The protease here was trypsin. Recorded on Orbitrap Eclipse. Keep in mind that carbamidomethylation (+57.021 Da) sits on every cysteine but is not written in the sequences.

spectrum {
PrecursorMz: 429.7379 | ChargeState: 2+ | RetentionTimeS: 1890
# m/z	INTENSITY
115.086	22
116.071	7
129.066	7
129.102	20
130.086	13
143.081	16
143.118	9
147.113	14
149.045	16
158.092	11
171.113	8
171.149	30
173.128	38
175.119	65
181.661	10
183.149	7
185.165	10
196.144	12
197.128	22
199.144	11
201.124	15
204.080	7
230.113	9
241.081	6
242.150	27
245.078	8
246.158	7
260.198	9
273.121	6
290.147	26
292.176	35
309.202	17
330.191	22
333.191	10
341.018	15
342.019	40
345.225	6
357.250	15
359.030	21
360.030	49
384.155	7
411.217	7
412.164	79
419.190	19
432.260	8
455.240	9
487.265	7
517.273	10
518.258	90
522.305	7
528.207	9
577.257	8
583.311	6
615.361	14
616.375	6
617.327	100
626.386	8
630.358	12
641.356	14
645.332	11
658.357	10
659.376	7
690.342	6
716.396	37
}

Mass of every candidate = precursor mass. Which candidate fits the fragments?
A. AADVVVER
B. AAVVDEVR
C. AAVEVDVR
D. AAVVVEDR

Choose D, AAVVVEDR. Match counts for b and y ions: 3 for A, 6 for B, 5 for C and 8 for D.

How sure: near certain
Peak assignments:
ion	m/z
y5	617.327
y4	518.258
y1	175.119
y6	716.396
b3	242.150
y2	290.147
a2	115.086
y3	419.190
b2	143.081
y1-NH3	158.092
y2-NH3	273.121